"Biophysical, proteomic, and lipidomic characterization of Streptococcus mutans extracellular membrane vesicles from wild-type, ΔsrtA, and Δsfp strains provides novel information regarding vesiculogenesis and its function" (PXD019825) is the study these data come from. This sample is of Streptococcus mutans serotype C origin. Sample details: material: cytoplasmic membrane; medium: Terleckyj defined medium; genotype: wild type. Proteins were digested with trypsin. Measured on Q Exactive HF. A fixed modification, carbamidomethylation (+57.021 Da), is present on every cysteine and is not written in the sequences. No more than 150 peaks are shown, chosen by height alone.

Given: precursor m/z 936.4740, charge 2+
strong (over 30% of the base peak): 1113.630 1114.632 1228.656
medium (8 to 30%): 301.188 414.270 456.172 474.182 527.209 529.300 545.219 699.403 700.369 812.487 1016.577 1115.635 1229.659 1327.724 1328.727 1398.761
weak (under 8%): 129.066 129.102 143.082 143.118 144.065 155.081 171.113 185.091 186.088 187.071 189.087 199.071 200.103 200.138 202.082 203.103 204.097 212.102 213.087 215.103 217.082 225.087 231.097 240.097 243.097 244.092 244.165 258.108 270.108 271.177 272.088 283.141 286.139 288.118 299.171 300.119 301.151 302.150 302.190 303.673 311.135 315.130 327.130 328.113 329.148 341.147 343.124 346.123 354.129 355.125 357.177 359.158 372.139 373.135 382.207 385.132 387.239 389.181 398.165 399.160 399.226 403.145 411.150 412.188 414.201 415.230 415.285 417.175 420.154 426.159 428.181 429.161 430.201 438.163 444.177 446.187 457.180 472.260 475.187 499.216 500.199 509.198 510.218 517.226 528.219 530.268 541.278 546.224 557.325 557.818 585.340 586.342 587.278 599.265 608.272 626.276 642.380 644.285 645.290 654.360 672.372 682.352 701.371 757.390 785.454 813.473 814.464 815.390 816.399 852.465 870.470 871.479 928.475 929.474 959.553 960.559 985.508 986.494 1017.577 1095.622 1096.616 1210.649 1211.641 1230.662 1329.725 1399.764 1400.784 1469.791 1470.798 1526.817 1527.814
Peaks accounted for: y(2) (244.17), y(3) (301.19), y(4) (414.27), y(5) (529.30), y(6) (642.38), y(7) (699.40), y(8) (812.49), y(9) (959.55), y(10) (1016.58), y(11) (1113.63), y(12) (1228.66), y(13) (1327.72), y(14) (1398.76), y(15) (1469.79), y(16) (1526.82), b(2) (217.08), b(3) (346.12), b(4) (403.15), b(5) (474.18), b(6) (545.22), b(7) (644.29), y(1)-H2O (129.10), y(11)-H2O (1095.62), y(12)-H2O (1210.65), b(2)-H2O (199.07), b(3)-H2O (328.11), b(4)-H2O (385.13), b(5)-H2O (456.17), b(6)-H2O (527.21), b(7)-H2O (626.28), a(2) (189.09), a(5) (446.19), a(6) (517.23), internal GA (129.07), internal AA (143.08), internal AV-CO (143.12), internal PG (155.08), internal AV (171.11), internal DP-CO (185.09), internal EG (187.07), internal GAA (200.10), internal TE-CO (203.10), internal DP (213.09), internal VD (215.10), internal TE (231.10), internal EGA-H2O (240.10), internal EGA (258.11), internal DPG (270.11), internal AVD (286.14), internal TEG (288.12), internal GAAV (299.17), internal PGF (302.15), internal EGAA (329.15), internal AAVD (357.18), internal TEGA (359.16), internal LGLD (399.23), internal DPGF (417.18), internal PGFLGL (585.34), y(3) 13C (302.19), b(5) 13C (475.19), b(6) 13C (546.22), internal PGFLGL 13C (586.34), b(7) 13C (645.29), y(9) 13C (960.56), y(10) 13C (1017.58), y(11)-H2O 13C (1096.62), y(11) 13C (1114.63), y(11) 13C2 (1115.64), y(12) 13C (1229.66), y(12) 13C2 (1230.66), y(13) 13C (1328.73), y(13) 13C2 (1329.73), y(14) 13C (1399.76), y(15) 13C (1470.80), y(16) 13C (1527.81)
Candidates, best first:
1. DTEGAAVDPGFLGLDIGPK - firm, 99%
Monoisotopic mass: 1870.9313 Da | Mass error: +1.2 ppm | Matched intensity: 76% | Bonds covered: 16 of 18 | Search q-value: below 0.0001 | Source protein: Phosphoglycerate kinase (pgk, Q8DVV2) | Taxon: Streptococcus mutans | Observed mass: 1870.933 Da